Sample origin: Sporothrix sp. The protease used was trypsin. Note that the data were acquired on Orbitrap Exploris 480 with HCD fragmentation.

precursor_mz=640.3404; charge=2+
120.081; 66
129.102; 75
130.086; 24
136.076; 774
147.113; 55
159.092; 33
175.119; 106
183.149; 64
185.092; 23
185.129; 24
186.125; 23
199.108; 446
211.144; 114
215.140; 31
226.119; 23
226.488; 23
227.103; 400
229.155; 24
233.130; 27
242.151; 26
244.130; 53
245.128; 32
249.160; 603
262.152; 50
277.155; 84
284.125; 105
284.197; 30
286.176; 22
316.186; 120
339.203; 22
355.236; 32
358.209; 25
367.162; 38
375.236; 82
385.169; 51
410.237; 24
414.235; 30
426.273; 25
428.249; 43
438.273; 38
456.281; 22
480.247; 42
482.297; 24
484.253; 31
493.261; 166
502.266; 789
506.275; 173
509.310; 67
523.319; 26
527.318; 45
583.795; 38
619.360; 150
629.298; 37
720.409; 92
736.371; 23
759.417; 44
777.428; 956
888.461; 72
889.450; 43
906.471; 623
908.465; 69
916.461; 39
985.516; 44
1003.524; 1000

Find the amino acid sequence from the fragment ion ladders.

For the precursor at m/z 640.3404 in charge state 2+, the neutral mass is 1278.666 Da.

From the C-terminus, the y series, with water plus one proton (19.018) as its origin:
y1 175.119: +156.101 = R
y2 262.152: +87.033 = S
y3 375.236: +113.084 = L/I
y4 506.275: +131.039 = M
y5 619.360: +113.085 = L/I
y6 720.409: +101.049 = T
y7 777.428: +57.019 = G
y8 906.471: +129.043 = E
y9 1003.524: +97.053 = P
MH+ minus the last y ion: 276.15 = perhaps L/I + Y (order unknown)

From these steps alone: <gap 276.15>PEGTLMLSR. Each L may be isoleucine.

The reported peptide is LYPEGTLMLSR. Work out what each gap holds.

276.15 = LY (calculated 276.147)
Its calculated mass is 1278.664 Da, and the precursor gives 1278.666.

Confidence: high
Fragment annotation:
136.076: immonium Y
175.119: y1
199.108: PE-CO internal
215.140: TL internal
227.103: PE internal
249.160: a2
262.152: y2
277.155: b2
284.125: PEG internal
358.209: y3-NH3
375.236: y3
385.169: PEGT internal
493.261: y9-H2O²⁺
502.266: y9²⁺
506.275: y4
583.795: y10²⁺
619.360: y5
629.298: PEGTLM internal
720.409: y6
759.417: y7-H2O
777.428: y7
888.461: y8-H2O
889.450: y8-NH3
906.471: y8
985.516: y9-H2O
1003.524: y9